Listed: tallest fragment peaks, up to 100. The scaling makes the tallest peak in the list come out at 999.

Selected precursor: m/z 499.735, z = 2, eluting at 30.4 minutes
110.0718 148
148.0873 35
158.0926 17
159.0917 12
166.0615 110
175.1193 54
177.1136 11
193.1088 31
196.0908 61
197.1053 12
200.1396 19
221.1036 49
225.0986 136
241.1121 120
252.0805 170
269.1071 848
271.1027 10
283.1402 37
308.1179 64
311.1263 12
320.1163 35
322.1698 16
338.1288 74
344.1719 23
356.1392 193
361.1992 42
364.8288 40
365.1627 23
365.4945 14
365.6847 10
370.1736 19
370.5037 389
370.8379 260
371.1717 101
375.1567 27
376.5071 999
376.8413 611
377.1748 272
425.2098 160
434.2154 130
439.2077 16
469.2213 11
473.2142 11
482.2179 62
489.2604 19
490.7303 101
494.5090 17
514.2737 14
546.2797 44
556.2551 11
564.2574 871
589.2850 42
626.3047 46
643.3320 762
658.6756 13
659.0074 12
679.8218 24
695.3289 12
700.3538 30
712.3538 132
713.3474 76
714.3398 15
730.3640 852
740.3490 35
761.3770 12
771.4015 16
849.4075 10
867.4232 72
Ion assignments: y1 at 175.1193, y2 at 361.1992, y3 at 489.2604, y4 at 546.2797, y5 at 643.3320, y5++ at 322.1698, y6 at 730.3640, y6++ at 365.6847, y7 at 867.4232, y7++ at 434.2154, b2 at 269.1071, b3 at 356.1392, y1-NH3 at 158.0926, y2-NH3 at 344.1719, y5-NH3 at 626.3047, y6-H2O at 712.3538, y7-H2O at 849.4075, y7-H2O++ at 425.2098, b3-H2O at 338.1288, b6-NH3++ at 311.1263, a2 at 241.1121, precursor-H2O++ at 490.7303, internal HS-CO at 197.1053, internal HS at 225.0986, internal PGQ at 283.1402, internal SPGQ at 370.1736, internal PGQW at 469.2213, Imm-H at 110.0718, Imm-W at 159.0917
Candidate sequences:
1) MHSPGQWR [0.99]
Modified residues: none; Formula: C43H63N15O11S; Matched intensity: 47%; Bond coverage: 7 of 7; Protein: Decapping and exoribonuclease protein (DXO, O77932); Protein's organism: Homo sapiens; Observed mass: 997.455 Da; Order not fixed by the main ion series: none

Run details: Derived from Homo sapiens. The peptide ions were fragmented by HCD.